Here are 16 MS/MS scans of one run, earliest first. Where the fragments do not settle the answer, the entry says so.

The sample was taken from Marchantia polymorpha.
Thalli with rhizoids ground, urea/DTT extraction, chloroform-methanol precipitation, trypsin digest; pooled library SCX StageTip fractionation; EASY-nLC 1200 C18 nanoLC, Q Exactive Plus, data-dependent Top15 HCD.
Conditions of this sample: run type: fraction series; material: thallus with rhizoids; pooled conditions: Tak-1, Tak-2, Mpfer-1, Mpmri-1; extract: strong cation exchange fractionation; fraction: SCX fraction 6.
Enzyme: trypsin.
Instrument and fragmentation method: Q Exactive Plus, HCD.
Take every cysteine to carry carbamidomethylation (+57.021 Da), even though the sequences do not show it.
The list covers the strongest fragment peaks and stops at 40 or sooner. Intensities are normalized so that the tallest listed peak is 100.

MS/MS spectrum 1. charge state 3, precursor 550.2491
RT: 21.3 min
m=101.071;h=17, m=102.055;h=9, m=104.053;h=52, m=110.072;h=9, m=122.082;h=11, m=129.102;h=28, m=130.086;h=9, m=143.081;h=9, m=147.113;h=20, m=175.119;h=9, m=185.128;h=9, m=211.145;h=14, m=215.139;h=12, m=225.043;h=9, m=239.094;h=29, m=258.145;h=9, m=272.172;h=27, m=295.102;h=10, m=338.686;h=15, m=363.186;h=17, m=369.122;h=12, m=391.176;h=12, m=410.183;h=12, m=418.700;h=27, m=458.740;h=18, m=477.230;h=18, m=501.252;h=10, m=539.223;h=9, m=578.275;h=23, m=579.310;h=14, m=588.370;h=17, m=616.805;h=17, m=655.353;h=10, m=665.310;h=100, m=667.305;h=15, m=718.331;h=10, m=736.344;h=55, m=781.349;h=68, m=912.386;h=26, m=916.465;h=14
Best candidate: IETHDANMASTNSEK isolated at M+1
Posterior probability: 99%
Elemental formula: C65H106N20O28S
Fragment assignments:
imm(E) 102.055
imm(M) 104.053
imm(H) 110.072
y1-H2O 129.102
y1-NH3 130.086
y1 147.113
a2 215.139
y2-H2O 258.145
y3 363.186
b7++ 391.176
y4 477.230
y5 578.275
y6 665.310
b6 667.305
y7-H2O 718.331
y7 736.344
b7 781.349
b8 912.386

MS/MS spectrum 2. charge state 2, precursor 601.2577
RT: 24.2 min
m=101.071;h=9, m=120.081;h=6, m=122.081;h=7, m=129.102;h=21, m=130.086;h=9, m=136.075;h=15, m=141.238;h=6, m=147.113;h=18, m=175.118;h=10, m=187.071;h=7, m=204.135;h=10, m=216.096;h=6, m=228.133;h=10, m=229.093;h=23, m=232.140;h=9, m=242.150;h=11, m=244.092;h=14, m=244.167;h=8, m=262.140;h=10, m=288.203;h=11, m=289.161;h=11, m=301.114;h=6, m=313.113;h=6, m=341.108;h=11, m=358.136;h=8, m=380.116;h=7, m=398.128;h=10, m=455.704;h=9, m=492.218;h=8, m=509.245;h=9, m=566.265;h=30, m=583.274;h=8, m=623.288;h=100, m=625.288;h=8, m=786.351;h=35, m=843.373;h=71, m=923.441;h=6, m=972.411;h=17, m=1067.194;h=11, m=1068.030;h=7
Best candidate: GGNEGYGGGYGGR isolated at M+1
Posterior probability: 99%
Elemental formula: C49H69N17O19
Fragment assignments:
imm(Y) 136.075
y1 175.118
int(EG) 187.071
int(NE-CO) 216.096
b3 229.093
y2 232.140
int(NE) 244.092
y3 289.161
int(GNE) 301.114
b4-NH3 341.108
b4 358.136
b5-NH3 398.128
y5-NH3 492.218
y5 509.245
y6 566.265
y7 623.288
y8 786.351
y9 843.373
y10 972.411

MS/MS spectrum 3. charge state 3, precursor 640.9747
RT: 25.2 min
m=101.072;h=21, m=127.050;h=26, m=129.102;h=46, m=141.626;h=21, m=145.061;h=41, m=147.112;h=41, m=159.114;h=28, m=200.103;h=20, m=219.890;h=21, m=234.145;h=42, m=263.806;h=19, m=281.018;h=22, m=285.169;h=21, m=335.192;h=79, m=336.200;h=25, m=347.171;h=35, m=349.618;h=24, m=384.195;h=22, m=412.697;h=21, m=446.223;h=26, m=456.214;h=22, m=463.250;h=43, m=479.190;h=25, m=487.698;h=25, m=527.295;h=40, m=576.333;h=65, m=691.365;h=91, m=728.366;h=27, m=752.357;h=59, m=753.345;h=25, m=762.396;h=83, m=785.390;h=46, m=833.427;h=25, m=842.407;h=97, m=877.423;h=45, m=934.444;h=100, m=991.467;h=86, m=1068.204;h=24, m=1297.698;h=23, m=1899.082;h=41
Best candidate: QRLENSGGSGGDADLQTSK isolated at M+1
Posterior probability: 99%
Elemental formula: C75H126N26O33; Source protein: EDR1/CTR1/ARMC3-like peptidase-like domain-containing protein (AXG93_1865s1260, A0A176WG91); Protein positions: 106-124
Fragment assignments:
a1 101.072
int(SG-H2O) 127.050
y1-H2O 129.102
int(SG) 145.061
y1 147.112
y2 234.145
b2 285.169
y3 335.192
b7-H2O++ 384.195
b8-H2O++ 412.697
y4-NH3 446.223
b9-H2O++ 456.214
y4 463.250
b4 527.295
y5 576.333
y6 691.365
b6 728.366
y7 762.396
b7 785.390
b8 842.407
y8 877.423
y9 934.444
y10 991.467

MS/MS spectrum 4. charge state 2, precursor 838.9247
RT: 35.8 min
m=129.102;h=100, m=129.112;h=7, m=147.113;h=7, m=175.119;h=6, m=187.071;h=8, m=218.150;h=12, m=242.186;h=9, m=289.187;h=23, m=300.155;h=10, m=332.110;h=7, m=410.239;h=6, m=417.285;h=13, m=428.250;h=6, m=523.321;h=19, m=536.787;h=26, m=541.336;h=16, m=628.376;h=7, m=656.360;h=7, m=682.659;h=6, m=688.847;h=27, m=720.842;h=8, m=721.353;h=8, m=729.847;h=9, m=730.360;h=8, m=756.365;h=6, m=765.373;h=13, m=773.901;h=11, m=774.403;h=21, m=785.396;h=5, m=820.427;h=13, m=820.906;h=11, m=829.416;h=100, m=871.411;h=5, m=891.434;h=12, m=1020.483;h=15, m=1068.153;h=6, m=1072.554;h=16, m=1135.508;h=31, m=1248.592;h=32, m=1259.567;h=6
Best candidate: EGLKLDESEEEKAAK isolated at M+1
Posterior probability: 99%
Elemental formula: C70H118N18O29; Source protein: Histidine kinase/HSP90-like ATPase domain-containing protein (AXG93_4689s1050, A0A176WK91); Protein positions: 522-536
Fragment assignments:
y1-H2O 129.102
y1 147.113
b2 187.071
y2 218.150
int(LK) 242.186
y3 289.187
b3 300.155
int(DES) 332.110
b4-H2O 410.239
y4 417.285
b4 428.250
b5-H2O 523.321
b5 541.336
b6 656.360
y12++ 688.847
b13-H2O++ 720.842
b13++ 729.847
b14-H2O++ 756.365
b14++ 765.373
y14++ 773.901
y14++ iso1 774.403
b7 785.396
parent-H2O++ 829.416
y8 891.434
y9 1020.483
y10 1135.508
y11 1248.592
b11 1259.567

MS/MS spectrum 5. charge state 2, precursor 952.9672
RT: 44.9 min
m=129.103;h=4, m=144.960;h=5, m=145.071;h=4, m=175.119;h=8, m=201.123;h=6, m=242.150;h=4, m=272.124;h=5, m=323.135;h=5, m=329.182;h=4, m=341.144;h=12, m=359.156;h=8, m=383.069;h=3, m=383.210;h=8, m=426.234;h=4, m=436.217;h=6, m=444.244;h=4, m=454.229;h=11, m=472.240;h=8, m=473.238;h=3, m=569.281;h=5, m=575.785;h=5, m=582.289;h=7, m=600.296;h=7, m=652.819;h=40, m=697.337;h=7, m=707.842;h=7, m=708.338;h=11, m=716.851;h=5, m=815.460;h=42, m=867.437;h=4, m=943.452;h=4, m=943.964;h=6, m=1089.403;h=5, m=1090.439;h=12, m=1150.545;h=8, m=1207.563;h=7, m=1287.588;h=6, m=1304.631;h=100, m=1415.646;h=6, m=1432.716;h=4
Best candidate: EAASLQPGPGEAVQADAHR isolated at M+1
Posterior probability: 99%
Elemental formula: C79H126N26O29
Fragment assignments:
y1 175.119
int(SL) 201.123
int(LQ) 242.150
b3 272.124
int(SLQ) 329.182
b4-H2O 341.144
b4 359.156
y3 383.210
int(SLQP) 426.234
a5 444.244
b5-H2O 454.229
b5 472.240
y5 569.281
y11++ 575.785
b6-H2O 582.289
b6 600.296
y13++ 652.819
y6 697.337
y14-H2O++ 707.842
y14-NH3++ 708.338
y14++ 716.851
y8 867.437
parent-H2O++ 943.452
parent-NH3++ 943.964
y11 1150.545
y12 1207.563
y13-NH3 1287.588
y13 1304.631
y14-NH3 1415.646
y14 1432.716

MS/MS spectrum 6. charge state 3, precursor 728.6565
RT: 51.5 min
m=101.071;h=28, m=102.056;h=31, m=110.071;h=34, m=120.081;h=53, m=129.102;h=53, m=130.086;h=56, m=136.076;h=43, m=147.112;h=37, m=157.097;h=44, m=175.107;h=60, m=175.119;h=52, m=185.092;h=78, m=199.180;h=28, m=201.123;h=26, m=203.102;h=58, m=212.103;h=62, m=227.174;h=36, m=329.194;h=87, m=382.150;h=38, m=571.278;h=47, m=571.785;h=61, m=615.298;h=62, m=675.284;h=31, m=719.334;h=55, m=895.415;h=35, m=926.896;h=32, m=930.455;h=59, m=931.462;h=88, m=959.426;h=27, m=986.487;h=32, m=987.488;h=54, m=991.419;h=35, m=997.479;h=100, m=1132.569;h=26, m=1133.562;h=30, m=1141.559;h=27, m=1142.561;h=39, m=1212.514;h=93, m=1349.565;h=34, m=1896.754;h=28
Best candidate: TTETAM(ox)AIHPTYYDEN(deam)GPR
Posterior probability: 80%
Fragment assignments:
imm(E) 102.056
imm(H) 110.071
imm(Y) 136.076
a2 175.107
y1 175.119
b2-H2O 185.092
b2 203.102
y3 329.194
y11++ 675.284
y16++ 926.896
y17-CH4SO++ 959.426
y17++ 991.419
y10 1212.514
y11 1349.565

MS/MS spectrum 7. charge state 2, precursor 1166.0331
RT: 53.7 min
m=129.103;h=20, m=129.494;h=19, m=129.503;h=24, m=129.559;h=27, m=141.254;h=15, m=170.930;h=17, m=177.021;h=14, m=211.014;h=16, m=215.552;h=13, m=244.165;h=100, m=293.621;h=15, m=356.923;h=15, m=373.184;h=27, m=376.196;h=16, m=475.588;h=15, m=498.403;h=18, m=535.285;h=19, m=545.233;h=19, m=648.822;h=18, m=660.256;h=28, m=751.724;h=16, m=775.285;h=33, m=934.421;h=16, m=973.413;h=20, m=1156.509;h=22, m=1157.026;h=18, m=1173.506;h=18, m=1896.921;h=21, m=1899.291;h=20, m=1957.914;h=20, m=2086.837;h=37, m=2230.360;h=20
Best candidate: RTDGDDDVVGTQSYGASAYGAPK isolated at M+1
Posterior probability: 90%
Elemental formula: C97H148N28O39; Source protein: Uncharacterized protein (AXG93_1998s1250, A0A176VPV7); Protein positions: 186-208
Fragment assignments:
y1-H2O 129.103
y2 244.165
b3 373.184
y5 535.285
b5 545.233
b6 660.256
b7 775.285
b9 973.413
parent-H2O++ 1156.509
parent-NH3++ 1157.026

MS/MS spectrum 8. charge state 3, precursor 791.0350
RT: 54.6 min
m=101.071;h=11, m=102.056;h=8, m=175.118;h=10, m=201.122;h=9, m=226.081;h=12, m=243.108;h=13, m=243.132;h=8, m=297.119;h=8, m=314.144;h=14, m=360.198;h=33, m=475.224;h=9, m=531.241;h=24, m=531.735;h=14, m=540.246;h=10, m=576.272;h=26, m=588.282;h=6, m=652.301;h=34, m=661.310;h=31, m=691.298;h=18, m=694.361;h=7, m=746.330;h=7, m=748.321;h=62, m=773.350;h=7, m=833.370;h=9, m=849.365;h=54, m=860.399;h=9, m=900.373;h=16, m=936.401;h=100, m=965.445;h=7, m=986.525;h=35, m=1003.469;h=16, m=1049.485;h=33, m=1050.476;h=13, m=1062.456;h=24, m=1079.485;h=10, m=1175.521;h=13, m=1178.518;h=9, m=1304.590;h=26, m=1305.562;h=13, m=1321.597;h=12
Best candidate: QNAQGQHISDLEISTGDTDAGGR isolated at M+1
Posterior probability: 99%
Elemental formula: C94H152N32O40; Source protein: Elongation factor-like 1 (Mp_5g09030, A0AAF6BGG5); Protein positions: 410-432
Fragment assignments:
a1 101.071
imm(E) 102.056
y1 175.118
int(IS) 201.122
b2-NH3 226.081
b2 243.108
int(LE) 243.132
b3-NH3 297.119
b3 314.144
y4 360.198
y5 475.224
b10-H2O++ 531.241
b10-NH3++ 531.735
b10++ 540.246
y6 576.272
b11-NH3++ 588.282
b12-H2O++ 652.301
b12++ 661.310
y7 691.298
b7-H2O 746.330
y8 748.321
y9 849.365
b8-NH3 860.399
y10 936.401
y11 1049.485
b10-NH3 1062.456
b10 1079.485
y12 1178.518
b12-NH3 1304.590
b12 1321.597

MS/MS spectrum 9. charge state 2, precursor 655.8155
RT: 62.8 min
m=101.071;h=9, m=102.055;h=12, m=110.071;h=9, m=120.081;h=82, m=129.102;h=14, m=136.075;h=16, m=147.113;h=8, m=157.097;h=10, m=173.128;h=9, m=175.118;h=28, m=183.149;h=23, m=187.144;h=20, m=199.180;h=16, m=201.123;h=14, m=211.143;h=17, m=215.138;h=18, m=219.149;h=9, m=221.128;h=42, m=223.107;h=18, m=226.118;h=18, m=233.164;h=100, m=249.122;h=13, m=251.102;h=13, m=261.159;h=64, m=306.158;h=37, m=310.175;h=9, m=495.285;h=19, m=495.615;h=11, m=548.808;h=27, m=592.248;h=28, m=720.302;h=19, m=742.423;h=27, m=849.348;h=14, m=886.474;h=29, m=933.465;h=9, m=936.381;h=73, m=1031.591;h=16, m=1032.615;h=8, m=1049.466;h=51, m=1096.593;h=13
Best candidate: FLLSEQGNDMR isolated at M+1
Posterior probability: 99%
Elemental formula: C55H88N16O19S; Source protein: Glycosyltransferase (AXG93_1403s1010, A0A176VGQ3); Protein positions: 472-482
Fragment assignments:
imm(Q) 101.071
imm(E) 102.055
imm(F) 120.081
int(LS-CO) 173.128
y1 175.118
int(LS) 201.123
a2 233.164
b2 261.159
y2 306.158
y5 592.248
y6 720.302
y7 849.348
y8 936.381
y9 1049.466

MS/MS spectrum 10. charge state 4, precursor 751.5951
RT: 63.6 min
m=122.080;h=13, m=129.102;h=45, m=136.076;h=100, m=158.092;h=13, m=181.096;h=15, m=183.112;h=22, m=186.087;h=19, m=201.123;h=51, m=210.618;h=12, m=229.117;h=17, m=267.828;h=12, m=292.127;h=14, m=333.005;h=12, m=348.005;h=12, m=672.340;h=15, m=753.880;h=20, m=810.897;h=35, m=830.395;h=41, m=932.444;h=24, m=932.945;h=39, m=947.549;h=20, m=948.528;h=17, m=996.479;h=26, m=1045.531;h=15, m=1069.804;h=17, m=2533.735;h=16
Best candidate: NANTN(deam)GYLYQDQNYGLQSKPATQEER
Posterior probability: 70%
Lower-ranked matches: NAN(deam)TNGYLYQDQNYGLQSKPATQEER, probability 15%
Source protein: Ricin B lectin domain-containing protein (AXG93_2646s1090, A0A176W4Q4); Protein positions: 152-177
Fragment assignments (best match):
imm(Y) 136.076
a2 158.092
b2 186.087
int(YQ) 292.127
y12++ 672.340
y13++ 753.880
y14++ 810.897
y7 830.395
y16++ 932.444
y16++ iso1 932.945
y17++ 996.479
y9 1045.531

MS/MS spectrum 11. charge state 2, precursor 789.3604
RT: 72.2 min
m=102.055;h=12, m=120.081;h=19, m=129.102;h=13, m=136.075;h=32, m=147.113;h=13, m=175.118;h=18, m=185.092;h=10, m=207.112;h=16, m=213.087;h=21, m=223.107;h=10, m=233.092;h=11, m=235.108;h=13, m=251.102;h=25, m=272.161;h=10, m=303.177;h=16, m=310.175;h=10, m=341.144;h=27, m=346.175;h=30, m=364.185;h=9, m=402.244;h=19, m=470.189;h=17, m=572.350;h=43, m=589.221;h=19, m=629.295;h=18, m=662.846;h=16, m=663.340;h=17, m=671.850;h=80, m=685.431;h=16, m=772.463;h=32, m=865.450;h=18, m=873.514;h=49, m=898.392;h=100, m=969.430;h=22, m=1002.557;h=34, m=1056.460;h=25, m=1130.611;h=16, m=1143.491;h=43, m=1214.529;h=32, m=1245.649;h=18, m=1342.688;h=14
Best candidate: YSIASSAPGDFGDYK
Posterior probability: 99%
Elemental formula: C71H100N16O25; Error: +1.1 ppm; Source protein: Ferredoxin--NADP reductase, chloroplastic (AXG93_3612s1120, A0A176WBD1); Protein positions: 154-168
Fragment assignments:
imm(F) 120.081
y1-H2O 129.102
imm(Y) 136.075
y1 147.113
a2 223.107
b2-H2O 233.092
b2 251.102
int(SIA) 272.161
y2 310.175
int(APGD) 341.144
b3-H2O 346.175
b3 364.185
int(PGDFGD) 589.221
y5 629.295
y8 898.392
y9 969.430
y10 1056.460
y11 1143.491
y12 1214.529

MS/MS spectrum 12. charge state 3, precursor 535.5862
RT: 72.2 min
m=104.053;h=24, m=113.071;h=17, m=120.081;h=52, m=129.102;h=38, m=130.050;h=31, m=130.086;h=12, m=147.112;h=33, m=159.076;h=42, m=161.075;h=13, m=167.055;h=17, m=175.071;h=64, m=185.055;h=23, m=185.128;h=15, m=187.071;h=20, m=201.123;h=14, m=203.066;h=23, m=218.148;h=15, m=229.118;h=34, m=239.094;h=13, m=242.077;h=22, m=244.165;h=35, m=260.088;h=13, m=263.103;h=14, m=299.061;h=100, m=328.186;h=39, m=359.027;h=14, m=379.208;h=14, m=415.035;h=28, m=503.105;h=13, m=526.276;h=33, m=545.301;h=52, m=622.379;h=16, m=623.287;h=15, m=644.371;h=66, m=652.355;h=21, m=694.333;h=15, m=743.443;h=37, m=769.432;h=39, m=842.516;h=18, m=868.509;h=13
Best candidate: DSGMEDTVFAAHVPK isolated at M+1
Posterior probability: 99%
Elemental formula: C69H106N18O24S
Fragment assignments:
imm(M) 104.053
imm(F) 120.081
y1-H2O 129.102
y1-NH3 130.086
y1 147.112
a2 175.071
b2-H2O 185.055
b2 203.066
b3-H2O 242.077
y2 244.165
b3 260.088
int(AAHV) 379.208
y7 769.432
y8 868.509

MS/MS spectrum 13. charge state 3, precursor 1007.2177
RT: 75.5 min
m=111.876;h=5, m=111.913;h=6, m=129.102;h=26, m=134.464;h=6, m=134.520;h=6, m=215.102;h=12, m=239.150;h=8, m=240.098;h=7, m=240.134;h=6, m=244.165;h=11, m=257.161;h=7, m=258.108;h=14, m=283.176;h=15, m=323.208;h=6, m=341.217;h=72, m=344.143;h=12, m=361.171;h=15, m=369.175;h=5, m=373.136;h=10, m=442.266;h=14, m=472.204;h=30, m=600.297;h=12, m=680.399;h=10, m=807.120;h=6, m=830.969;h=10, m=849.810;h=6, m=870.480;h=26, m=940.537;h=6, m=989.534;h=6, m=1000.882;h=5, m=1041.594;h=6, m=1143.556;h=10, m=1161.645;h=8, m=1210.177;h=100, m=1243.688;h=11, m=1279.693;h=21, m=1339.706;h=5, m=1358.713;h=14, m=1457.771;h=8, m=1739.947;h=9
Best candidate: VDEQKPPGITTLPGKVDTTTGQITVTPPK isolated at M+1
Posterior probability: 99%
Elemental formula: C133H224N34O45; Source protein: Uncharacterized protein (Mp_3g19350, A0AAF6B2I9); Protein positions: 1205-1233
Fragment assignments:
y1-H2O 129.102
b2 215.102
int(EQ-H2O) 240.098
y2 244.165
int(QK) 257.161
int(EQ) 258.108
int(PGK) 283.176
y3-H2O 323.208
y3 341.217
b3 344.143
int(TTTG) 361.171
int(DEQ) 373.136
y4 442.266
b4 472.204
b5 600.297
b16++ 830.969
y17++ 870.480
y9 940.537
b19++ 989.534
parent-H2O+++ 1000.882
y10 1041.594
y23++ 1161.645
y24++ 1210.177
y12 1243.688
b12 1279.693
b26++ 1339.706
y13 1358.713
y14 1457.771
y17 1739.947

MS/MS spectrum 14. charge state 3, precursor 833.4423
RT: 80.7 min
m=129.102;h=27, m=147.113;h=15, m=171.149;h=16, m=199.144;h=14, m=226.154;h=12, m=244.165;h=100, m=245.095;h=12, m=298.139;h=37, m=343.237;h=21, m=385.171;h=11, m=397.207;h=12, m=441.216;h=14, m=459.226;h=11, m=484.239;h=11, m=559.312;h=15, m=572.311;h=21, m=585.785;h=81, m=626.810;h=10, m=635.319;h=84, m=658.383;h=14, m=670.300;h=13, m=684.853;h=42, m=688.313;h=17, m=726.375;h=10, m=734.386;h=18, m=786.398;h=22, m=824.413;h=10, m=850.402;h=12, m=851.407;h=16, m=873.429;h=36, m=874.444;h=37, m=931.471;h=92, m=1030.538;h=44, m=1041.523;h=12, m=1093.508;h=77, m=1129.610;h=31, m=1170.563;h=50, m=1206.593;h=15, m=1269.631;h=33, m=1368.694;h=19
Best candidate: KVETNDVSPAEVVVVGSEVSEVPK isolated at M+1
Posterior probability: 99%
Elemental formula: C108H181N27O40; Source protein: Clu domain-containing protein (Mp_6g08800, A0AAF6BQ08); Protein positions: 532-555
Fragment assignments:
y1-H2O 129.102
y1 147.113
int(VV-CO) 171.149
int(VV) 199.144
y2-H2O 226.154
y2 244.165
int(PAE) 298.139
y3 343.237
int(SPAE) 385.171
int(PAEV) 397.207
y5 559.312
b11++ 585.785
b12-NH3++ 626.810
b12++ 635.319
y6 658.383
b6-NH3 670.300
b13++ 684.853
b14++ 734.386
b7 786.398
b8 873.429
y8 874.444
y9 931.471
y10 1030.538
b10 1041.523
y11 1129.610
b11 1170.563
b12 1269.631
b13 1368.694

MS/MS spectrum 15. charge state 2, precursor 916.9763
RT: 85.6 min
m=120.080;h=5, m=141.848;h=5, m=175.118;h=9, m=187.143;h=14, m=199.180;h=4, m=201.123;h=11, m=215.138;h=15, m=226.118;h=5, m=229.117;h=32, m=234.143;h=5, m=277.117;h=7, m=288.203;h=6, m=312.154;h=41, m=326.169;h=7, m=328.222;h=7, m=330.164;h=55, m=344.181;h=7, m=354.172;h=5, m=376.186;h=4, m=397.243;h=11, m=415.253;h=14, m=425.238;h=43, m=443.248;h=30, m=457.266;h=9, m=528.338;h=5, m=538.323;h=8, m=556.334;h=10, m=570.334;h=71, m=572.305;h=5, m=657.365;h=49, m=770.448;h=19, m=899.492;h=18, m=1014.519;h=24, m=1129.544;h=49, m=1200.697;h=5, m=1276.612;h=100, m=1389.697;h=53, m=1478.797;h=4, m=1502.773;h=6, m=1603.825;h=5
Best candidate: VETIIFDDELSPGQLR isolated at M+1
Posterior probability: 99%
Elemental formula: C81H130N20O28; Source protein: Hflx-type G domain-containing protein (MARPO_0064s0088, A0A2R6WRD5); Protein positions: 312-327
Fragment assignments:
imm(F) 120.080
y1 175.118
int(TI-CO) 187.143
a2 201.123
int(TI) 215.138
b2 229.117
y2 288.203
b3-H2O 312.154
int(ETI-H2O) 326.169
int(TII) 328.222
b3 330.164
int(ETI) 344.181
int(IFD) 376.186
a4 415.253
b4-H2O 425.238
b4 443.248
int(ETII) 457.266
a5 528.338
b5-H2O 538.323
b5 556.334
y5 570.334
y6 657.365
y7 770.448
y8 899.492
y9 1014.519
y10 1129.544
y11 1276.612
y12 1389.697
y13 1502.773
y14 1603.825

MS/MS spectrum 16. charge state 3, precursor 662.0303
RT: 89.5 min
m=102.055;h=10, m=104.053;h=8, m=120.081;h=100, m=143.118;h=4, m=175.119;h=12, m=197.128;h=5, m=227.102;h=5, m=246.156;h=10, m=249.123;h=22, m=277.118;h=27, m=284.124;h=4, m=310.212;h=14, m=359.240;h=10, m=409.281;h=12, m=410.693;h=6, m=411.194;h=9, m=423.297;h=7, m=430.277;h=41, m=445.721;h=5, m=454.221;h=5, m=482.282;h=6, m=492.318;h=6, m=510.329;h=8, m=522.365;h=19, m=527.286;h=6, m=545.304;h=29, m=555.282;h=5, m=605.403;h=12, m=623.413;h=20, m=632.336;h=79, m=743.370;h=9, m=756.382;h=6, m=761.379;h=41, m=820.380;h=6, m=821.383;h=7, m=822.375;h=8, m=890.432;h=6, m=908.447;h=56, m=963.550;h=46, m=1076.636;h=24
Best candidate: IPVLVTPEGGIFESN(deam)AIAR
Posterior probability: 99%
Elemental formula: C90H146N22O28; Error: +0.7 ppm
Fragment assignments:
imm(E) 102.055
imm(F) 120.081
y1 175.119
int(PV) 197.128
int(PE) 227.102
y2 246.156
int(FE-CO) 249.123
int(FE) 277.118
int(PEG) 284.124
b3 310.212
y3 359.240
int(PVLV) 409.281
b4 423.297
y4 430.277
y8-H2O++ 445.721
int(PVLVT) 510.329
b5 522.365
y5 545.304
b6-H2O 605.403
b6 623.413
y6 632.336
y7-H2O 743.370
y7 761.379
y8-H2O 890.432
y8 908.447
b10 963.550
b11 1076.636